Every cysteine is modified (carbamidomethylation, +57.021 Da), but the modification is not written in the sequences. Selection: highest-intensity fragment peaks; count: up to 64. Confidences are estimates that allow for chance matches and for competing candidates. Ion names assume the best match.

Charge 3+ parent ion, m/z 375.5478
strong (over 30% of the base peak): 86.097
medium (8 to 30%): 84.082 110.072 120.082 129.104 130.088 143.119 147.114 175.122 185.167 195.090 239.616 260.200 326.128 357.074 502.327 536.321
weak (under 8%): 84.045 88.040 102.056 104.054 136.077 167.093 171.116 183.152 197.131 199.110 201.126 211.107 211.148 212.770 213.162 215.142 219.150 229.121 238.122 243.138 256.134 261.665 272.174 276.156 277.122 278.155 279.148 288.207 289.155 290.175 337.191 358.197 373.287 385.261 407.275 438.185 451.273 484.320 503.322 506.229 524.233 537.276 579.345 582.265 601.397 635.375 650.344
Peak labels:
ion	m/z
imm E-H2O	84.045
imm K-NH3	84.082
imm L/I	86.097
imm E	102.056
imm M	104.054
imm H	110.072
y1-H2O	129.104
y1-NH3	130.088
y1	147.114
a2	167.093
internal PT-CO	171.116
b2	195.090
internal PT	199.110
internal TV	201.126
internal EL-CO	215.142
internal VE	229.121
internal EL	243.138
y2	260.200
b3	326.128
y3	373.287
y4-H2O	484.320
y4	502.327
b5-H2O	506.229
b5	524.233
y5	601.397
Rank 1: GHMPTVELLK (near certain)
PTMs: none
Calculated monoisotopic mass: 1123.6060 Da
Explained intensity: 59%
Bond coverage: 7 of 9
Neutral mass: 1123.622 Da
Termini: one end was not made by the enzyme
Order taken from the database: G1-H2, P4-T5

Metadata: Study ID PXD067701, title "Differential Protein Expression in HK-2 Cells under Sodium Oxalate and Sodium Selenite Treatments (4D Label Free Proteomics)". Taxon: Homo sapiens. Protein cleavage by trypsin. The mass spectrometer used was Q Exactive, with HCD as the fragmentation method.